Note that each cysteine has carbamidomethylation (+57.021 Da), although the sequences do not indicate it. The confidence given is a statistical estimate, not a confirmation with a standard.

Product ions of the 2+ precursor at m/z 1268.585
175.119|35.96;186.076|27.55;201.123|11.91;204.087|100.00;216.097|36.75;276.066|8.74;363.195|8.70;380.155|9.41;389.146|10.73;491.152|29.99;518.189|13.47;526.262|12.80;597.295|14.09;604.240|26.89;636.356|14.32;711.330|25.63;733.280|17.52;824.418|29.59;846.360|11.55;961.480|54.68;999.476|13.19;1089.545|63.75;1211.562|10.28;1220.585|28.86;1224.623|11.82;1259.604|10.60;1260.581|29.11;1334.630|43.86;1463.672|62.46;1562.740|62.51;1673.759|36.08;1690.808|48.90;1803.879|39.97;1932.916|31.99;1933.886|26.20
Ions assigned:
175.119 → y(1) +R
363.195 → y(3) +TS
526.262 → y(4) +Y
597.295 → y(5) +A
711.330 → y(6) +N
824.418 → y(7) +L
961.480 → y(8) +H
1089.545 → y(10) +GA
1220.585 → y(11) +M
1334.630 → y(12) +N
1463.672 → y(13) +E
1562.740 → y(14) +V
1690.808 → y(15) +Q
1803.879 → y(16) +L
1932.916 → y(17) +E
216.097 → b(2) +SQ
491.152 → b(4) +CD
604.240 → b(5) +I
733.280 → b(6) +E
846.360 → b(7) +L
1673.759 → y(15)-NH3
276.066 → int CD
389.146 → int CDI
518.189 → int CDIE
ID: SQCDIELQVENMGAHLNAYTSR [very strong, 99%]
Modified residues: only the fixed ones
Molecular formula: C104H166N32O38S2
Matched intensity: 74%
Bond coverage: 17 of 21
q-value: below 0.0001
Protein match: Mitochondrial-processing peptidase subunit beta (DPMN_120797, A0A9D4JT09)
Location: 106-127
Organism: Dreissena polymorpha
Order not shown by the fragments: S1-Q2, C3-D4, G13-A14, T20-S21

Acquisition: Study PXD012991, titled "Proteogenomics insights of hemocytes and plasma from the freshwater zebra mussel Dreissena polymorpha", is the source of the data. The sample was prepared from Dreissena polymorpha. The enzyme used for digestion was trypsin. The mass spectrometer was Q Exactive.